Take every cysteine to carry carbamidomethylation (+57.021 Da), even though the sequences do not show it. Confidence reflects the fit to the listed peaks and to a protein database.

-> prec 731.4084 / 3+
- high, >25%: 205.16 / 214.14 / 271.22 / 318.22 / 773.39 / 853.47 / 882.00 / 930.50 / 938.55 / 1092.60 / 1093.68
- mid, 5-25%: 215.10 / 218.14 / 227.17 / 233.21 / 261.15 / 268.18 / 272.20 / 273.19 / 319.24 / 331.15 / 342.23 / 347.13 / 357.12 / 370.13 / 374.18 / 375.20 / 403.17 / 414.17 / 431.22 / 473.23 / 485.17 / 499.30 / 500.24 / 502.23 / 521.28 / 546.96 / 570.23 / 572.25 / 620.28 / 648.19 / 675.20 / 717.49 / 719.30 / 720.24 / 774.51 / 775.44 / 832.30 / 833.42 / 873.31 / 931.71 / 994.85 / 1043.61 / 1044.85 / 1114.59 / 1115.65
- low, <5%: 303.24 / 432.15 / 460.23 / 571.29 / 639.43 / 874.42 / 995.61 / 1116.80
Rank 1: GFIIGCPVAYALGVGFAPVRK
Match confidence: confident, 99%
Mods: only the fixed ones
Elemental formula: C104H162N26O24S
Matched intensity: 34%
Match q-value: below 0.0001
Protein's organism: Bacillus subtilis
Measured neutral mass: 2191.203 Da
Fragment matches: b2 at 205.16, y2 at 303.24, b3 at 318.22, b4 at 431.22, b4 iso1 at 432.15, a5 at 460.23, y4 at 499.30, y4 iso1 at 500.24, y5 at 570.23, y5 iso1 at 571.29, a6 at 620.28, y12^2 at 639.43, b6 at 648.19, y13^2 at 675.20, y6 at 717.49, y15^2 at 773.39, y9 at 930.50, y10 at 1043.61, y11 at 1114.59, y11 iso1 at 1115.65

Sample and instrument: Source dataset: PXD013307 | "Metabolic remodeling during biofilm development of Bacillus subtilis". Organism(s): Bacillus subtilis subsp. subtilis NCIB 3610 = ATCC 6051 = DSM 10. Sample conditions: strain: NCIB 3610; material: pellicle biofilm cells; time: 28 h. Protein digestion was performed with trypsin. Precursors were fragmented using HCD. Fragment tolerance: 0.5 m/z.